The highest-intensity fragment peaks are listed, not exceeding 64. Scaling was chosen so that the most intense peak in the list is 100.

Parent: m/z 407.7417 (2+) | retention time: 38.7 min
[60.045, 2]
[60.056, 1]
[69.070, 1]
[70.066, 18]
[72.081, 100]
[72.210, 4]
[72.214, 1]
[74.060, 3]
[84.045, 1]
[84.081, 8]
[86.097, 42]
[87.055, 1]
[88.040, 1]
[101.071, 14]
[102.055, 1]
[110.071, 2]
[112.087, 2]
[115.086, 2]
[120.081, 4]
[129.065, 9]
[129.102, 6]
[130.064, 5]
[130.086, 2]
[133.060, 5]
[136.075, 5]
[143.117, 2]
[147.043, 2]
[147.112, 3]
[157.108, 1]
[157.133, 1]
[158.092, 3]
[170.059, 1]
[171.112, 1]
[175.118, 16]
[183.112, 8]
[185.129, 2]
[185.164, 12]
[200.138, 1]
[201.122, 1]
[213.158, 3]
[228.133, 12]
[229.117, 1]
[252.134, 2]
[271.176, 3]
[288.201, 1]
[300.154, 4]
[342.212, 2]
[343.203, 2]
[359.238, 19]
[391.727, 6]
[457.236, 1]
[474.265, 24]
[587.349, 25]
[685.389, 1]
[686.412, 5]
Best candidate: GAVLDALR
Estimated probability: 0.99
Modifications: none
Calculated mass: 813.4709 Da
Mass error: -2.5 ppm
Intensity explained: 76%
Cleavages seen: 6 of 7
Protein match: histidine kinase (NITMOv2_0173, A0A0K2G6N9)
Stretches of unproven order: G1-A2
Annotation: 175.118 [y(1)] | 288.201 [y(2)] | 359.238 [y(3)] | 474.265 [y(4)] | 587.349 [y(5)] | 686.412 [y(6)] | 129.065 [b(2)] | 228.133 [b(3)] | 157.108 [y(1)-H2O] | 158.092 [y(1)-NH3] | 271.176 [y(2)-NH3] | 342.212 [y(3)-NH3] | 457.236 [y(4)-NH3] | 101.071 [a(2)] | 200.138 [a(3)] | 143.117 [internal AV-CO] | 157.133 [internal AL-CO] | 171.112 [internal AV] | 185.129 [internal AL] | 185.164 [internal VL-CO] | 201.122 [internal LD-CO] | 213.158 [internal VL] | 229.117 [internal LD] | 300.154 [internal LDA] | 72.081 [V immonium] | 86.097 [L/I immonium] | 88.040 [D immonium] | 112.087 [R-NH3 immonium]

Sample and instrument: Organism of origin: Nitrospira moscoviensis. Sample details: run type: fraction series; strain: M-1; genome: NZ_CP011801.1; material: cells; medium: NOB mineral salts medium with nitrite; setting: membrane bioreactor, steady state; extract: soluble protein fraction, high pH reversed-phase fractionated; fraction: high pH fraction 3. Proteolysis: trypsin. Tandem mass spectra were obtained on Q Exactive.